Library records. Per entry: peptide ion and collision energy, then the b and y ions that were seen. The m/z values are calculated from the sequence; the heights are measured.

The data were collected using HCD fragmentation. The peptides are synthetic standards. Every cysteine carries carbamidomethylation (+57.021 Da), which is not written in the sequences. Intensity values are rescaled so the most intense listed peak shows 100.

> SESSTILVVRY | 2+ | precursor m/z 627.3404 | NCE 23
mz:182.081 int:5 <y1>
mz:217.082 int:64 <b2>
mz:304.114 int:19 <b3>
mz:338.182 int:29 <y2>
mz:391.146 int:4 <b4>
mz:432.271 int:1 <y7^2>
mz:437.251 int:36 <y3>
mz:492.194 int:9 <b5>
mz:519.303 int:5 <y9^2>
mz:536.319 int:52 <y4>
mz:536.803 int:31 <b10^2>
mz:605.278 int:14 <b6>
mz:649.403 int:100 <y5>
mz:718.362 int:9 <b7>
mz:762.487 int:43 <y6>
mz:817.430 int:9 <b8>
mz:863.535 int:28 <y7>
mz:916.499 int:4 <b9>
mz:950.567 int:25 <y8>
mz:1037.599 int:76 <y9>
mz:1072.600 int:3 <b10>

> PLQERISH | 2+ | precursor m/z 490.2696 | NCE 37
mz:156.077 int:89 <y1>
mz:211.144 int:22 <b2>
mz:243.109 int:15 <y2>
mz:312.677 int:3 <b5^2>
mz:339.203 int:6 <b3>
mz:356.193 int:4 <y3>
mz:385.201 int:6 <y6^2>
mz:441.743 int:11 <y7^2>
mz:468.245 int:4 <b4>
mz:512.294 int:10 <y4>
mz:624.346 int:17 <b5>
mz:641.337 int:27 <y5>
mz:737.430 int:3 <b6>
mz:769.395 int:100 <y6>
mz:824.462 int:12 <b7>
mz:882.479 int:81 <y7>

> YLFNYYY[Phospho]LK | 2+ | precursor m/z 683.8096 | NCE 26
mz:147.113 int:3 <y1>
mz:260.197 int:4 <y2>
mz:277.155 int:55 <b2>
mz:424.223 int:5 <b3>
mz:503.227 int:13 <y3>
mz:538.266 int:4 <b4>
mz:545.736 int:15 <y7^2>
mz:602.278 int:4 <y8^2>
mz:666.290 int:32 <y4>
mz:701.329 int:4 <b5>
mz:829.353 int:30 <y5>
mz:943.396 int:44 <y6>
mz:1090.464 int:100 <y7>
mz:1203.549 int:9 <y8>

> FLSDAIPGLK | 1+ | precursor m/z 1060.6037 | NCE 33
mz:147.113 int:3 <y1>
mz:260.197 int:5 <y2>
mz:261.160 int:6 <b2>
mz:317.218 int:6 <y3>
mz:348.192 int:2 <b3>
mz:414.271 int:100 <y4>
mz:463.219 int:5 <b4>
mz:527.355 int:4 <y5>
mz:534.256 int:16 <b5>
mz:598.392 int:2 <y6>
mz:647.340 int:3 <b6>
mz:801.414 int:1 <b8>

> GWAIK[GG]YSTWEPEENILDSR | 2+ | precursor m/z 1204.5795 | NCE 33
mz:175.119 int:7 <y1>
mz:244.108 int:21 <b2>
mz:262.151 int:46 <y2>
mz:315.145 int:44 <b3>
mz:377.178 int:8 <y3>
mz:428.229 int:7 <b4>
mz:490.262 int:9 <y4>
mz:670.367 int:17 <b5>
mz:717.389 int:9 <y6>
mz:833.430 int:10 <b6>
mz:846.432 int:11 <y7>
mz:1072.527 int:100 <y9>
mz:1201.570 int:35 <y10>
mz:1207.589 int:5 <b9>
mz:1387.649 int:33 <y11>
mz:1488.697 int:30 <y12>
mz:1575.729 int:44 <y13>
mz:1738.792 int:31 <y14>
mz:1980.930 int:5 <y15>

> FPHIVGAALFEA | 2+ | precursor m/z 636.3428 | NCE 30
mz:219.098 int:20 <y2>
mz:366.166 int:11 <y3>
mz:382.187 int:4 <b3>
mz:397.221 int:9 <b8^2>
mz:453.763 int:9 <b9^2>
mz:495.271 int:6 <b4>
mz:594.340 int:6 <b5>
mz:722.398 int:10 <b7>
mz:793.436 int:60 <b8>
mz:906.520 int:100 <b9>
mz:1053.588 int:27 <b10>

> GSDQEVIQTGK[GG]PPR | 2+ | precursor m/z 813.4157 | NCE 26
mz:175.119 int:6 <y1>
mz:369.224 int:100 <y3>
mz:517.189 int:15 <b5>
mz:611.362 int:7 <y4>
mz:616.257 int:27 <b6>
mz:668.384 int:33 <y5>
mz:729.341 int:20 <b7>
mz:769.432 int:43 <y6>
mz:857.400 int:9 <b8>
mz:897.490 int:65 <y7>
mz:958.448 int:13 <b9>
mz:1010.574 int:67 <y8>
mz:1109.643 int:26 <y9>
mz:1238.685 int:8 <y10>
mz:1257.607 int:41 <b11>

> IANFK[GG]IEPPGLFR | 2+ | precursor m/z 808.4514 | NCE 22
mz:175.119 int:4 <y1>
mz:299.171 int:7 <b3>
mz:322.187 int:6 <y2>
mz:446.240 int:6 <b4>
mz:585.835 int:6 <y9^2>
mz:589.346 int:6 <y5>
mz:659.369 int:19 <y10^2>
mz:686.398 int:100 <y6>
mz:688.378 int:28 <b5>
mz:716.391 int:32 <y11^2>
mz:751.909 int:14 <y12^2>
mz:801.462 int:31 <b6>
mz:815.441 int:49 <y7>
mz:928.525 int:40 <y8>
mz:930.504 int:69 <b7>
mz:1027.557 int:4 <b8>
mz:1170.663 int:16 <y9>
mz:1294.715 int:3 <b11>
mz:1317.731 int:4 <y10>
mz:1431.774 int:1 <y11>
mz:1441.784 int:2 <b12>